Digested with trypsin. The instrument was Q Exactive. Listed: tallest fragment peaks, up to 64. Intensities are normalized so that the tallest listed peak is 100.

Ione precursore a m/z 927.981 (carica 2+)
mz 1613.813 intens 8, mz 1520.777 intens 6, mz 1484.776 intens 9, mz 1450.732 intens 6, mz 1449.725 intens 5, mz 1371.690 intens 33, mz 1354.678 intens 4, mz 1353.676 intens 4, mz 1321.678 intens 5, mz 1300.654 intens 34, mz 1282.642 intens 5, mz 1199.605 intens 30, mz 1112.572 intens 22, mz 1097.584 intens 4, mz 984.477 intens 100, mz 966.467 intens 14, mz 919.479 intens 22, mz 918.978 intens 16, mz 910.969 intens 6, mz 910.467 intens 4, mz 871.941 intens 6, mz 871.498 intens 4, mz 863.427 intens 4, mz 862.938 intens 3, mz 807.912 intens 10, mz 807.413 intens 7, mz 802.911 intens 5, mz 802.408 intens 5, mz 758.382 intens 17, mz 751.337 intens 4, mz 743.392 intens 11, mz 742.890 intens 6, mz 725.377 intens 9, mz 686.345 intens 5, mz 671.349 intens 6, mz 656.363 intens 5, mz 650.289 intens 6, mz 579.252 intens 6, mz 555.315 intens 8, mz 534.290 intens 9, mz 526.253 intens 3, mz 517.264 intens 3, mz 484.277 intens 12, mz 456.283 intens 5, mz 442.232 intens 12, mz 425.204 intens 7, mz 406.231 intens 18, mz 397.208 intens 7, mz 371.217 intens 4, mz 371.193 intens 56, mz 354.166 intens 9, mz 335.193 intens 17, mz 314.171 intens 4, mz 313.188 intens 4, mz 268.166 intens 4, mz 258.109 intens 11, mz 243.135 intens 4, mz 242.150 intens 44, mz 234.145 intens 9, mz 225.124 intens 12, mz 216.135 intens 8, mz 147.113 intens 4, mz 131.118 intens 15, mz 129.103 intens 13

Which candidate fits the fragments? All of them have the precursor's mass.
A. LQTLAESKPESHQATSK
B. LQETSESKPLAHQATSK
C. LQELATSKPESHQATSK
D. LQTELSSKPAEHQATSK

Answer C: LQELATSKPESHQATSK. Matched b and y ions stand at 22 for A, 16 for B, 29 for C and 13 for D.

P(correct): 0.99
Assignments: 129.10: y_1-H2O | 147.11: y_1 | 216.14: y_2-H2O | 225.12: b_2-NH3 | 234.15: y_2 | 242.15: b_2 | 243.14: internal-EL | 258.11: internal-QE | 313.19: internal-SKP | 314.17: internal-ELA | 335.19: y_3 | 354.17: b_3-NH3 | 371.19: b_3 | 406.23: y_4 | 442.23: internal-QELA | 456.28: a_4 | 484.28: b_4 | 517.26: y_5-NH3 | 534.29: y_5 | 555.32: b_5 | 579.25: internal-PESHQ | 650.29: internal-PESHQA | 656.36: b_6 | 671.35: y_6 | 686.35: y_13++ | 725.38: b_13++ | 742.89: y_14++ | 743.39: b_7 | 758.38: y_7 | 802.41: b_15-H2O++ | 802.91: b_15-H2O++ isotope | 807.41: y_15++ | 807.91: y_15++ isotope | 871.50: b_8 | 918.98: prec-H2O++ | 919.48: prec-NH3++ | 966.47: y_9-H2O | 984.48: y_9 | 1097.58: b_10 | 1112.57: y_10 | 1199.61: y_11 | 1282.64: y_12-H2O | 1300.65: y_12 | 1321.68: b_12 | 1353.68: y_13-H2O | 1354.68: y_13-H2O isotope | 1371.69: y_13 | 1449.73: b_13 | 1450.73: b_13 isotope | 1484.78: y_14 | 1520.78: b_14 | 1613.81: y_15